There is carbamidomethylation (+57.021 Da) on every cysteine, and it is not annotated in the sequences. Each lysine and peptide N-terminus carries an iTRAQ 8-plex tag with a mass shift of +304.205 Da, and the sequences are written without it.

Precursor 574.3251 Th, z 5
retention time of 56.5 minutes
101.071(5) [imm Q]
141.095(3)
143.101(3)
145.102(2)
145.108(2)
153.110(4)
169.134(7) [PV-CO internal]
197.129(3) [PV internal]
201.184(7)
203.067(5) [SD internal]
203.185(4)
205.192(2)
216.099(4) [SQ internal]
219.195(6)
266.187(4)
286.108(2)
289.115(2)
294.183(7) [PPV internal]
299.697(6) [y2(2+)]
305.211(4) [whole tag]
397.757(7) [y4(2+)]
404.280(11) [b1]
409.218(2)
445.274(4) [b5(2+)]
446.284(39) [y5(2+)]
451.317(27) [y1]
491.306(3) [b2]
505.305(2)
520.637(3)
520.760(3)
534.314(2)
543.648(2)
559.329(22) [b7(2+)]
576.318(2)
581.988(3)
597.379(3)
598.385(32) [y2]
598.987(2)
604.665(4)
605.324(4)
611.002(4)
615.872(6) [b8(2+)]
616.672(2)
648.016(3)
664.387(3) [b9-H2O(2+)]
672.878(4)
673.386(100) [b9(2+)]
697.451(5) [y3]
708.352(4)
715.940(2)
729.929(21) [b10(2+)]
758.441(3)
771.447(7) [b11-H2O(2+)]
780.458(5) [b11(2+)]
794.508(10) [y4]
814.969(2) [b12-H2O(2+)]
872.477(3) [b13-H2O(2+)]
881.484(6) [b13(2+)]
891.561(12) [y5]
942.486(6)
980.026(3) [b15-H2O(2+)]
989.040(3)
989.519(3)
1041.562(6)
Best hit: VSLERLDLDLTSDSQPPVFK
Assignment confidence: 0.99
Precursor mass error: -0.4 ppm | Share of listed intensity explained: 76% | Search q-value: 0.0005 | Precursor neutral mass: 2866.589 Da

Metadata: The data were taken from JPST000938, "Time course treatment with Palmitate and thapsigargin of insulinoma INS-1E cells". In terms of species, the sample is from Rattus rattus. Sample conditions: material: INS-1E insulinoma cells; strain: INS-1E. Enzymatic digestion was performed using trypsin. Peptides were fragmented with HCD and the spectra were recorded on LTQ Orbitrap Velos.